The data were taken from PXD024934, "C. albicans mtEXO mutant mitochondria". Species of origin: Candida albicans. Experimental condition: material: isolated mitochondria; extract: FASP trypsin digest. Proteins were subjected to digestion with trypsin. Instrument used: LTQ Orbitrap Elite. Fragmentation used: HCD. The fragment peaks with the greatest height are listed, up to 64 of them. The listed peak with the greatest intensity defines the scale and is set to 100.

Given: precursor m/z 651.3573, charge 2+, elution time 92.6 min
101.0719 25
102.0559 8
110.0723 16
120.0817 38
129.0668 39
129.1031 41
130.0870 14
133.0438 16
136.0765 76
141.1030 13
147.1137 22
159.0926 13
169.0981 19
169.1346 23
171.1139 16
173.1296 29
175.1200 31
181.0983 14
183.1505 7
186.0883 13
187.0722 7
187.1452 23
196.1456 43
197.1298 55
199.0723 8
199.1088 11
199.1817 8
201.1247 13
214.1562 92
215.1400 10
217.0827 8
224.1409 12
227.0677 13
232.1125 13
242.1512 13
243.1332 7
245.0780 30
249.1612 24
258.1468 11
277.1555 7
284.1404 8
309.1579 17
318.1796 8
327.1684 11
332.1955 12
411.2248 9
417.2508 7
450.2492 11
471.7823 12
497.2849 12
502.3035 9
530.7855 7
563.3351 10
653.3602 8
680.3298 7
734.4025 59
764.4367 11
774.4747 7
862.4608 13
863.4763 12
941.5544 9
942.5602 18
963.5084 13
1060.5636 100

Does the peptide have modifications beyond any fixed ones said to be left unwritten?
The answer is no.

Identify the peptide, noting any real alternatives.
QIPTQPWYLR [99%]

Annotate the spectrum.
y8+ at 1060.5636 | a2+ at 214.1562 | imm. Y at 136.0765 | y5+ at 734.4025 | y1+ at 175.1200 | a1+ at 101.0719 | internal PTQ-H2O at 309.1579 | y7+ at 963.5084 | imm. W at 159.0926 | b2+ at 242.1512 | y6+ at 862.4608 | b2-H2O+ at 224.1409 | internal PTQ at 327.1684 | y8++ at 530.7855

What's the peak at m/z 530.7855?
At m/z 530.7855: y8++, corresponding to the last 8 residues (PTQPWYLR), charge 2+.

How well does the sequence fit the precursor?
Compared with the calculated m/z (651.3537), the error amounts to +5.6 ppm.

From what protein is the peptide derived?
Transmembrane 9 superfamily member (EMP70, Q5AF62), residues 478 to 487.

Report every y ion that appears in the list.
y1, y5, y6, y7 and y8.